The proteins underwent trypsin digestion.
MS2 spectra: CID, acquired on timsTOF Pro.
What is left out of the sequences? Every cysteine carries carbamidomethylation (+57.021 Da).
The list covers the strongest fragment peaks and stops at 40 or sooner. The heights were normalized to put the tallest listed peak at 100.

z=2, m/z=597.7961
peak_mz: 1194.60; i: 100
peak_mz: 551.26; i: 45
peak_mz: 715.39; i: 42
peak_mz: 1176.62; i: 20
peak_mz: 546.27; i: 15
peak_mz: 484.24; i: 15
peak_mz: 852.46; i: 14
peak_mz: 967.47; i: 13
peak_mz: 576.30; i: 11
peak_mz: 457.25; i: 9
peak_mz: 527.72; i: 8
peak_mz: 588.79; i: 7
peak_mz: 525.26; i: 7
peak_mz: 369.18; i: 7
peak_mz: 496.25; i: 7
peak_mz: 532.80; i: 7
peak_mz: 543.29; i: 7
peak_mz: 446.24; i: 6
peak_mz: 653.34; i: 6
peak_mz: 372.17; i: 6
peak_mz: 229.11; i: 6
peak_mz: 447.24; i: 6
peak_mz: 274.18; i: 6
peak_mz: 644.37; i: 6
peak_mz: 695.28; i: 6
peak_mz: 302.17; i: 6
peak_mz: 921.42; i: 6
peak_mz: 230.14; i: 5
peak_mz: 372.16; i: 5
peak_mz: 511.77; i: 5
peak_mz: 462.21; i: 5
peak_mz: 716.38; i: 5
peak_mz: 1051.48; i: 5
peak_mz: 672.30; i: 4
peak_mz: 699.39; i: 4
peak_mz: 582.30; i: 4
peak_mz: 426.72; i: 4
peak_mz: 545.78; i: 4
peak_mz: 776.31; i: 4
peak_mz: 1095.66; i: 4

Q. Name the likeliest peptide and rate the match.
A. NLDHATPGDVR
Assignment confidence: 0.99

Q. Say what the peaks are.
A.
1194.60 → parent
551.26 → b5
715.39 → y7
484.24 → y9^2+
967.47 → y9
588.79 → parent-H2O^2+
543.29 → y5
446.24 → y4
274.18 → y2
921.42 → b9
462.21 → b4-H2O
426.72 → y8^2+

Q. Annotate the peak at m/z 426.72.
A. m/z 426.72, ion y8^2+, the last 8 residues (HATPGDVR), charge 2+.

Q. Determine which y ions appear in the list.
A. y2, y4, y5, y7, y8 and y9.

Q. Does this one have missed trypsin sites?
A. No, none.

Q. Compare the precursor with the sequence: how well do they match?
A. The theoretical value, m/z 597.7967, yields a relative error of -1.0 ppm.